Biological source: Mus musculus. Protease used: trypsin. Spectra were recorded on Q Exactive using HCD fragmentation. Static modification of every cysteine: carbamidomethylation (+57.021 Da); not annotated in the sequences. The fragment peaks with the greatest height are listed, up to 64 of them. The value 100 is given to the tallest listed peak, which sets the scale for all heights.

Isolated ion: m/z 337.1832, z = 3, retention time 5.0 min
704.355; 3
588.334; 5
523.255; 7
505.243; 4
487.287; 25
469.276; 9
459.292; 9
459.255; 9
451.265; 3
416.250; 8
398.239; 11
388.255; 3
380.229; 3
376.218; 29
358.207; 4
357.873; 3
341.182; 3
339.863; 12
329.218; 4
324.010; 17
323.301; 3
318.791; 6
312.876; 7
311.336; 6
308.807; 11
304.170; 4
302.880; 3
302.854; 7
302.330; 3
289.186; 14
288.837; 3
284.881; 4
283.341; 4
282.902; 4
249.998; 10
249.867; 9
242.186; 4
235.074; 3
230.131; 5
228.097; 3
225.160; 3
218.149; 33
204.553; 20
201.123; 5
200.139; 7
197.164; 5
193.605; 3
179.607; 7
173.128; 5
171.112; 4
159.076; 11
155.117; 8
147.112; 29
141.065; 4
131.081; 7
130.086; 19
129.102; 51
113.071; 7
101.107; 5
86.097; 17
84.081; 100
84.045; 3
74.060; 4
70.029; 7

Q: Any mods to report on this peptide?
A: Yes. Modification(s): oxidation on M6.

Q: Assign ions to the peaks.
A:
84.081 imm(K-NH3)
129.102 y(1)-H2O
218.149 y(2)
376.218 y(4)
147.112 y(1)
487.287 b(5)
130.086 y(1)-NH3
86.097 imm(L/I)
289.186 y(3)
398.239 b(4)-H2O
459.255 y(5)-CH4SO
459.292 a(5)
469.276 b(5)-H2O
416.250 b(4)
179.607 y(4)-H2O 2+
523.255 y(5)
200.139 y(2)-H2O
201.123 y(2)-NH3
101.107 a(1)
329.218 b(3)
74.060 y(1) 2+
505.243 y(5)-H2O
358.207 y(4)-H2O
242.186 b(2)
704.355 y(8)-CH4SO
225.160 b(2)-NH3
388.255 a(4)

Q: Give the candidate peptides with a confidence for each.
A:
* KLSSAM[Oxidation]SAAK, high

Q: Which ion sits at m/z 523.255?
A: Peak at m/z 523.255, assigned y(5): the last 5 residues (MSAAK), charge 1+.

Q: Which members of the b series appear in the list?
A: b2, b3, b4 and b5.

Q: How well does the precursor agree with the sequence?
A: The calculated value is m/z 337.1831, and the resulting error is +0.4 ppm.